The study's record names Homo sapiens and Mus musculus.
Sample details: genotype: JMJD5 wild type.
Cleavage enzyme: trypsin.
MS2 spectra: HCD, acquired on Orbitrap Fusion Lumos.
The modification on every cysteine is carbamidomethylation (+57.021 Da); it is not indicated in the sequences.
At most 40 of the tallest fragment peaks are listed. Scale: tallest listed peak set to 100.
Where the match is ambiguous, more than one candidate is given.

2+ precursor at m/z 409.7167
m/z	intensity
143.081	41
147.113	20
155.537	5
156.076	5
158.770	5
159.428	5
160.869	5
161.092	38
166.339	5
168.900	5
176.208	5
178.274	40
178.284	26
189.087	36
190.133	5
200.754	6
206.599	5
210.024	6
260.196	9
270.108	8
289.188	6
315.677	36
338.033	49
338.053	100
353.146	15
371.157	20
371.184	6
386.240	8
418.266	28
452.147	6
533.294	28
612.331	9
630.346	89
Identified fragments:
147.113  y1
260.196  y2
418.266  y4
533.294  y5
630.346  y6
315.677  y6^2
189.087  b2
612.331  y6-18
161.092  a2
270.108  internal-PDG
371.157  internal-TPDG
Proposed peptides:
- STPDGTIK [98%]
Chemical formula: C34H59N9O14; Calculated mass: 817.4181 Da; Error: +0.9 ppm; Bond coverage: 5 of 7; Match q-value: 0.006; Order not shown by the fragments: S1-T2, G5-T6